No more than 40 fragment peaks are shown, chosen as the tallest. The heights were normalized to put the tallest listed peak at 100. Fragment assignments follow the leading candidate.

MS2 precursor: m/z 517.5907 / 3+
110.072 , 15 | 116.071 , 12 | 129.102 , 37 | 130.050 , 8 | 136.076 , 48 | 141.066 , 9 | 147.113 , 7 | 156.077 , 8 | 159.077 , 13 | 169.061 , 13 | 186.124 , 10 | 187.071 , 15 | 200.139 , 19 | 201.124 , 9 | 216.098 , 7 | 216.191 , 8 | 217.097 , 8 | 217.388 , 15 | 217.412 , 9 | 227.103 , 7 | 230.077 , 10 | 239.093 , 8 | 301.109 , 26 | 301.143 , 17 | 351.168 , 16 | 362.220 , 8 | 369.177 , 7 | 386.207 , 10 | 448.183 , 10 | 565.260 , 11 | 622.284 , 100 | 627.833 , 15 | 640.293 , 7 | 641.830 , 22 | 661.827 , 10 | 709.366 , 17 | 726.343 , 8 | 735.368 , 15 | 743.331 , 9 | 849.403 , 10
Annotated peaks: 709.366 -> y6 | 661.827 -> y12^2 | 726.343 -> y13^2 +E | 743.331 -> b7 | 641.830 -> b12^2 | 201.124 -> a2 | 136.076 -> Y immonium
Putative peptide: VEARDGDVVRGQYS (confidence 0.90)
Modified residues: none | Molecular formula: C64H103N21O24 | Precursor mass error: +1.2 ppm | Explained intensity: 20% | Cleavages seen: 5 of 13 | Stretches of unproven order: A3-D7, V9-Q12, Y13-S14

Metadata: The sample was obtained from Hermetia illucens. Whole larvae collected 24 h after injection were ground in liquid nitrogen and lysed in 8 M urea with protease inhibitor, sonicated and centrifuged; peptides were collected by ultrafiltration and analysed by EASY-nLC 1200 nanoLC-MS/MS on a Q Exactive HF-X. Recorded for this sample: material: whole larvae; time: fifth-instar larvae, 24 h after challenge; treatment: untreated control; extract: 8 M urea lysate, ultrafiltration filtrate (peptides). Data were acquired on peptides that had not been treated with a protease. The measurements used Q Exactive HF-X as the mass spectrometer and HCD for fragmentation.